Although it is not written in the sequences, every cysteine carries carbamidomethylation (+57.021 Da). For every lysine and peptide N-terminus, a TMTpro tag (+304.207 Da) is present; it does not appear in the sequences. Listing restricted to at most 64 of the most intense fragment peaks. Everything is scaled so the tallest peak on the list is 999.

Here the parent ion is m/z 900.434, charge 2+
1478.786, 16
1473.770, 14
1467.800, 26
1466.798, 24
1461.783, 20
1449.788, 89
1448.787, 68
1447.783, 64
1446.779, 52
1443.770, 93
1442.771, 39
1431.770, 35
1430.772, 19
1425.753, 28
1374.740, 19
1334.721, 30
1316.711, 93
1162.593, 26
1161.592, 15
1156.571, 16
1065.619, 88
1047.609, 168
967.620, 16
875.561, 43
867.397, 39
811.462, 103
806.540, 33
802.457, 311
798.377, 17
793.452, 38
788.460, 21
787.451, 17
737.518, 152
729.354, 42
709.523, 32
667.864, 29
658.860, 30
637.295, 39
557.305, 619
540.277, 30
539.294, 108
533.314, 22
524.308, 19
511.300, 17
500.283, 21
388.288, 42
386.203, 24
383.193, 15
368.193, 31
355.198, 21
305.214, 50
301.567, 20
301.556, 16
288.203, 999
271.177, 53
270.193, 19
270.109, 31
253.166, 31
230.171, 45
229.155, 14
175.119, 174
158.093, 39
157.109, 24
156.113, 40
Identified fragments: {"y1 +R": 175.119, "y2 +L": 288.203, "y4 +PD": 500.283, "y5 +G": 557.305, "y7 +GD": 729.354, "b1 +K": 737.518, "y1-H2O": 157.109, "y1-NH3": 158.093, "y2-H2O": 270.193, "y2-NH3": 271.177, "y3-NH3": 386.203, "y5-H2O": 539.294, "y5-NH3": 540.277, "y8-H3PO4": 798.377, "b2-H3PO4": 806.540, "a1": 709.523, "int. DGP": 270.109, "int. GPDL": 383.193, "cleaved tag": 305.214}
Proposed sequence: KS(+79.97)S(+79.97)GDGPDLR
P(correct): 0.99
PTMs: phosphorylation on S2 and phosphorylation on S3 | Theoretical neutral mass: 1798.8513 Da | Explained intensity: 55% | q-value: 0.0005 | Organism: Mus musculus | Precursor neutral mass: 1798.853 Da

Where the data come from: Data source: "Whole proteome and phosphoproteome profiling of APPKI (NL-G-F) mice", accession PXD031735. The sample was prepared from Mus musculus. Sample conditions: material: brain. Digest: trypsin. The instrument was Q Exactive HF, and the fragmentation method was HCD.